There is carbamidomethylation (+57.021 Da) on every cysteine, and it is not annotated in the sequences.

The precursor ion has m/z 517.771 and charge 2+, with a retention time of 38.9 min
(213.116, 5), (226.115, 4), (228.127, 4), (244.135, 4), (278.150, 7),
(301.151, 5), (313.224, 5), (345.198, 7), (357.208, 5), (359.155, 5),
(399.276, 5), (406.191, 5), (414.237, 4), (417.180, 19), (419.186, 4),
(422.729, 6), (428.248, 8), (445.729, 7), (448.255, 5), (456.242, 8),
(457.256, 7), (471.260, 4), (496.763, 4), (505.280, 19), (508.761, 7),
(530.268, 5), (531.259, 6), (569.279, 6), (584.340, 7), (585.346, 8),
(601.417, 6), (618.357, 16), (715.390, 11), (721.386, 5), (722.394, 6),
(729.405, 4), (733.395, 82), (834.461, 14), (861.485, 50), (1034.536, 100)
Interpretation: (ac)-MKDLGGLMK (prob. 0.99)
Modifications: acetylation on the N-terminus
Explained intensity: 69%
Bond coverage: 6 of 8
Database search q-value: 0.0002
Species: Caulobacter vibrioides
Ion assignments:
ion	m/z
y2	278.150
internal-KDLG	414.237
b3	417.180
y8-17(2+)	422.729
y4	448.255
y5	505.280
p-18(2+)	508.761
b4	530.268
b5-18	569.279
y6	618.357
y7-18	715.390
y7	733.395
y8	861.485
p	1034.536

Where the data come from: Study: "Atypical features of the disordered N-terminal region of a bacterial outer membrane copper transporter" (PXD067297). Species of origin: Caulobacter vibrioides NA1000. The proteins had been digested by trypsin. The mass spectrometer was timsTOF Pro.